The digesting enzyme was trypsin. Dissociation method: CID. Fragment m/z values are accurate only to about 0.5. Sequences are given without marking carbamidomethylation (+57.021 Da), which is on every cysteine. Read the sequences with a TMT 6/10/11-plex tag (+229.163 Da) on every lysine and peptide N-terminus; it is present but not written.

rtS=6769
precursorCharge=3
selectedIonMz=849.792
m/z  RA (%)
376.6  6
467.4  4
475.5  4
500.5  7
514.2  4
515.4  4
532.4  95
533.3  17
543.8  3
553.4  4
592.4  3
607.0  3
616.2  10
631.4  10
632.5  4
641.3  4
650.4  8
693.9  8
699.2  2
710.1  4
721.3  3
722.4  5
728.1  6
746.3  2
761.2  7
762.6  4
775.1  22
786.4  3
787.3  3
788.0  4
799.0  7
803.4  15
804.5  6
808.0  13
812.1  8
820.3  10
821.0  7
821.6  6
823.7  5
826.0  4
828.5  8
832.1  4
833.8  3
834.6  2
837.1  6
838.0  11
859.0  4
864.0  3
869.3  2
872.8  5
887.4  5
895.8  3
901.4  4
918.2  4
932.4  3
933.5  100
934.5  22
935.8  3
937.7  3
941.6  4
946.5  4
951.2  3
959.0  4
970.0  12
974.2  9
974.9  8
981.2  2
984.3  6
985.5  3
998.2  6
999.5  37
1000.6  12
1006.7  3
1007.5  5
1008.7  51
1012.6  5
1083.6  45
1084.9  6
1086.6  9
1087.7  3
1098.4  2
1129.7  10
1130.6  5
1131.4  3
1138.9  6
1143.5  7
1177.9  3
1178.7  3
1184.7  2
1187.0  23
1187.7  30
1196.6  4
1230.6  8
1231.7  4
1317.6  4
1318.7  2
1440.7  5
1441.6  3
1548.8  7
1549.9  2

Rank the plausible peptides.
NTFEVIPVTSSGSPVGDVPFIR
Assignment confidence: 0.99

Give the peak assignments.
y4 (532.4) | y5 +V (631.4) | y6 +D (746.3) | y7 +G (803.4) | y9 +PV (999.5) | y10 +S (1086.6) | y11 +G (1143.5) | y16^2+ (808.0) | b3 +NTF (592.4) | b4 +E (721.3) | b5 +V (820.3) | b6 +I (933.5) | b8 +PV (1129.7) | b13 (1548.8) | b13^2+ (775.1) | b17^2+ (959.0) | b18^2+ +V (1008.7) | b21^2+ +PFI (1187.0) | y7-17 (786.4) | b11-18^2+ (693.9) | y19-17^2+ or y19-18^2+ (970.0) | y12 or b9 (1230.6) | y4 isotope (533.3) | y5 isotope (632.5) | y7 isotope (804.5) | b6 isotope (934.5) | y9 isotope (1000.6) | y10 isotope (1087.7) | b13 isotope (1549.9)

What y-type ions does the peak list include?
y4, y5, y6, y7, y9, y10, y11 and y16.

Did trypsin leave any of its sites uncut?
Zero missed sites.

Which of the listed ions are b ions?
b3, b4, b5, b6, b8, b13, b17, b18 and b21.

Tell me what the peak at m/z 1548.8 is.
m/z: 1548.8 | Ion: b13 | Description: the first 13 residues (NTFEVIPVTSSGS), charge 1+